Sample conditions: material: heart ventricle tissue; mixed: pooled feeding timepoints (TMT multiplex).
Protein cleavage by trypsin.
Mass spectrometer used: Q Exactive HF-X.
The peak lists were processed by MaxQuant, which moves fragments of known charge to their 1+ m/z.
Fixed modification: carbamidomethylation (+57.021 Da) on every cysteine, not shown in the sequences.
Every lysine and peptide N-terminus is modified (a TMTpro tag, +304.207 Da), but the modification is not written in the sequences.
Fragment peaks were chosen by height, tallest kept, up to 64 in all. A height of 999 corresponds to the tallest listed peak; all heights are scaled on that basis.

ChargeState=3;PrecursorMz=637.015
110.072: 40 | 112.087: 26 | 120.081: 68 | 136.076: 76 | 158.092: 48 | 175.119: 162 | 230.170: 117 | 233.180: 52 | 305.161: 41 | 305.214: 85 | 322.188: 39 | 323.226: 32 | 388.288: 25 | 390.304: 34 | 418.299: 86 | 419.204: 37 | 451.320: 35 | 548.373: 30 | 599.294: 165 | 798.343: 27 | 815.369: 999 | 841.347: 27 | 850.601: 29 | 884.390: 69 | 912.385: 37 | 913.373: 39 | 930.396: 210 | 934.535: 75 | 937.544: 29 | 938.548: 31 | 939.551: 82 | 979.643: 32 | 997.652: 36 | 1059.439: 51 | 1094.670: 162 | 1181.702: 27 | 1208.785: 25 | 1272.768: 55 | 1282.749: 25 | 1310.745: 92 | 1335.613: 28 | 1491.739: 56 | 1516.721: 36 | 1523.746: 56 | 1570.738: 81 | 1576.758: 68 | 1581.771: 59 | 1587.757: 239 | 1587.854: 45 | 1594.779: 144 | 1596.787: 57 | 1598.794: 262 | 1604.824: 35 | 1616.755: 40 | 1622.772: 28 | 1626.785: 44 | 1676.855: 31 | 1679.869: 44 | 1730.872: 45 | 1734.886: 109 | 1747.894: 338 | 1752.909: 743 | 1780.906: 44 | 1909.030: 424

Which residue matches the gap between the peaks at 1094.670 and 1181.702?
The spacing comes out at 87.032. That corresponds to serine (S), residue mass 87.032.

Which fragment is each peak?
175.119 -> y1+ +R, 322.188 -> y2+ +F, 599.294 -> y4+ +YN, 815.369 -> y6+ +SE, 930.396 -> y7+ +N(deam), 1059.439 -> y8+ +E, 1491.739 -> y9+ +K, 418.299 -> b1+ +L, 850.601 -> b2+ +K, 979.643 -> b3+ +E, 1094.670 -> b4+ +N(deam), 1181.702 -> b5+ +S, 1310.745 -> b6+ +E, 1587.854 -> b8+ +YN, 158.092 -> y1-NH3+, 305.161 -> y2-NH3+, 419.204 -> y3-NH3+, 798.343 -> y6-NH3+, 912.385 -> y7-H2O+, 913.373 -> y7-NH3+, 390.304 -> a1+, 1282.749 -> a6+, 1909.030 -> precursor+, 112.087 -> Imm-R-NH3, 120.081 -> Imm-F, 136.076 -> Imm-Y, 305.214 -> cleaved tag

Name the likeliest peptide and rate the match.
LKEN(deam)SEYNFR
Assignment confidence: 99%

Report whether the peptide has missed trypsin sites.
The number of missed sites is 1: after K2.